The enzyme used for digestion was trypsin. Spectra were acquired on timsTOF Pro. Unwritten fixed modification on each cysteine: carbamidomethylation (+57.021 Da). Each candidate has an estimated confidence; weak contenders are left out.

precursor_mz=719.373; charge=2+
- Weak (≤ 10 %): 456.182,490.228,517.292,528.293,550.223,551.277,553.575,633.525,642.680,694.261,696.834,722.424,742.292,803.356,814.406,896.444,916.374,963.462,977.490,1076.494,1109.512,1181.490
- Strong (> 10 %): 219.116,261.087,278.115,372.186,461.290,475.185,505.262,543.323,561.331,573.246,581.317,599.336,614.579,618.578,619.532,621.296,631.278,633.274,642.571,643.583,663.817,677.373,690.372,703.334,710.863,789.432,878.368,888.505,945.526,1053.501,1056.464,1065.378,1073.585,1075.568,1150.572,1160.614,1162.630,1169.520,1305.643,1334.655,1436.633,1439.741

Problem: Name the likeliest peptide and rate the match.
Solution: {"NYSQGVVETLATR": "99%"}

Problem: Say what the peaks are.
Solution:
561.331 y5
690.372 y6
789.432 y7
888.505 y8
945.526 y9
1073.585 y10
1160.614 y11
278.115 b2
550.223 b5
543.323 y5-H2O
528.293 y10-H2O++
261.087 b2-NH3
475.185 b4-H2O
631.278 b6-H2O
372.186 SQGV internal

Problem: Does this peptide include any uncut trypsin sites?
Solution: It has none.

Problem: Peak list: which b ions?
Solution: b2 and b5.

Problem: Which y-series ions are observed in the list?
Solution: y5, y6, y7, y8, y9, y10 and y11.

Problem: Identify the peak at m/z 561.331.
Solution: m/z 561.331: y5, the last 5 residues (TLATR), charge 1+.